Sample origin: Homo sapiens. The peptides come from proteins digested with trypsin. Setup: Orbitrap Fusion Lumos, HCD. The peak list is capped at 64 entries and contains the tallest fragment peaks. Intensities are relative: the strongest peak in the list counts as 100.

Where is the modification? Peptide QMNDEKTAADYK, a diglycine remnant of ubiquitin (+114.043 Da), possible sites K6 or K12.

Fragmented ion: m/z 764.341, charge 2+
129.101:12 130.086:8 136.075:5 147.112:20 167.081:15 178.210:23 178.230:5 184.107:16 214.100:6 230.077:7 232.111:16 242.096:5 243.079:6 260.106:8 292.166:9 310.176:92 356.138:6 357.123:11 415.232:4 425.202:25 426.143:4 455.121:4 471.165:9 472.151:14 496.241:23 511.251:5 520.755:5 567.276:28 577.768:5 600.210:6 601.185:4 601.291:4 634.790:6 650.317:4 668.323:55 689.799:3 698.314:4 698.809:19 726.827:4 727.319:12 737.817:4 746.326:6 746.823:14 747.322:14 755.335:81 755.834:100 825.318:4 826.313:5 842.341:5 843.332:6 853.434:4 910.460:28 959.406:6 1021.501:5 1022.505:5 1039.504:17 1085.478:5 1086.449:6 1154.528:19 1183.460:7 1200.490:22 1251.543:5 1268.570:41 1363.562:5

The modification is assigned to K6: QMNDEK[GG]TAADYK. The ions y(2) at 310.176, y(5) at 567.276 and y(6) at 668.323 fit K6 and not K12.

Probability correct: 0.99
Peak labels: precursor-H2O++ isotope = 755.834; y(2) = 310.176; precursor-H2O++ = 755.335; y(6) = 668.323; y(10) = 1268.570; y(7) = 910.460; y(5) = 567.276; y(3) = 425.202; y(4) = 496.241; b(10)-H2O = 1200.490; y(1) = 147.112; y(9) = 1154.528; y(8) = 1039.504; a(2) = 232.111; b(4)-NH3 = 472.151; y(1)-H2O = 129.101; b(3)-NH3 = 357.123; y(2)-H2O = 292.166; b(4)-H2O = 471.165; y(1)-NH3 = 130.086; b(2) = 260.106; internal ND = 230.077; b(6)-NH3 = 843.332; b(9)-NH3 = 1086.449; y(10)++ = 634.790; b(5)-H2O = 600.210; b(2)-NH3 = 243.079; b(3)-H2O = 356.138; b(6)-H2O = 842.341; b(2)-H2O = 242.096; immonium Y = 136.075; b(11)-H2O = 1363.562; y(10)-NH3 = 1251.543; y(9)++ = 577.768; y(8)-H2O isotope = 1022.505; y(8)-H2O++ = 511.251; y(8)-H2O = 1021.501; internal K[GG]TA = 415.232; b(5)-NH3 = 601.185; y(6)-H2O = 650.317